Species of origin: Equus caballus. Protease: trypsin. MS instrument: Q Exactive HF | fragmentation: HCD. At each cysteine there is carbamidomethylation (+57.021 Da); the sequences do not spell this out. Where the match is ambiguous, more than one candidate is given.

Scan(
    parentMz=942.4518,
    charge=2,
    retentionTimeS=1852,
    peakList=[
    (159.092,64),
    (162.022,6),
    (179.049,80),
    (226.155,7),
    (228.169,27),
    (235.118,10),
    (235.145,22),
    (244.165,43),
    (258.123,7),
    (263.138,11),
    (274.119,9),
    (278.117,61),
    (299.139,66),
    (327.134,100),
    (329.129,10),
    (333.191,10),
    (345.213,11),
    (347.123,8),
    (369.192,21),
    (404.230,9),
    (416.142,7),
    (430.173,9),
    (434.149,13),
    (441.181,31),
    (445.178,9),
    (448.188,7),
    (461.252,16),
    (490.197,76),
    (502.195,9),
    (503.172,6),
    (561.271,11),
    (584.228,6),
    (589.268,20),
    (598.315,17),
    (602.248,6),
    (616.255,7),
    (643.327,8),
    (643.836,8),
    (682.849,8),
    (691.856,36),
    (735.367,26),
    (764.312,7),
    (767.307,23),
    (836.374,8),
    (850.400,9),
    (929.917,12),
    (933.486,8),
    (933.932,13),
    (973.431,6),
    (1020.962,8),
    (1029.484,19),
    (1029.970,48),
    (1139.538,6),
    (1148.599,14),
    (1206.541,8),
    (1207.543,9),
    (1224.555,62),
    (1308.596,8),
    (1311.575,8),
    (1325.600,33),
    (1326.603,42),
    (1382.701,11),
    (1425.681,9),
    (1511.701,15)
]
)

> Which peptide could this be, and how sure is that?
WAEDPHSQGGFVVETPK
ID confidence: very strong

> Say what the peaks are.
y2 244.165, y3 345.213, y11 1148.599, y12++ 643.327, y13 1382.701, y13++ 691.856, b2 258.123, b4 502.195, b12 1311.575, y2-H2O 226.155, y13-H2O++ 682.849, parent-NH3++ 933.932, Imm-W 159.092

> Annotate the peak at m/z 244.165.
The ion at m/z 244.165 is y2, corresponding to the last 2 residues (PK), charge 1+.